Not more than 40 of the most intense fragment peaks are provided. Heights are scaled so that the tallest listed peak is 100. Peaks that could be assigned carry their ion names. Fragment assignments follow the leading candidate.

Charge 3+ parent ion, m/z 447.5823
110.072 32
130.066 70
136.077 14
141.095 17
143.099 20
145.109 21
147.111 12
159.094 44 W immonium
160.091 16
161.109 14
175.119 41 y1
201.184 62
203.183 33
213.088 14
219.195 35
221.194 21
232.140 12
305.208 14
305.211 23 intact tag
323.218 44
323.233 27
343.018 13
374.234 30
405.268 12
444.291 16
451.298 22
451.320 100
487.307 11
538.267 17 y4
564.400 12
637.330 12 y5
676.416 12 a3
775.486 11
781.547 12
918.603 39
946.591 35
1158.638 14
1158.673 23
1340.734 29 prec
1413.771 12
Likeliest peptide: [iTRAQ8plex]-RGWVTFDR
Probability: 90%
Could also be: none close
Mods: an iTRAQ 8-plex tag on the N-terminus
Precursor mass error: -3.9 ppm
Intensity explained: 18%
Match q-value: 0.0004
Source protein: Arsenite-resistance protein 2 (SRRT, A0ABI7W8R1)
Residues: 463-470
Organism: Felis catus
Residues whose order the peaks leave open: R1-W3, T5-D7

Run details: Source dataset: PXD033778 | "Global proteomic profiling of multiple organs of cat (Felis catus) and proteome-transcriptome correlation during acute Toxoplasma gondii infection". Origin (species): Felis catus. Proteins were digested with trypsin. Spectra from TripleTOF 5600.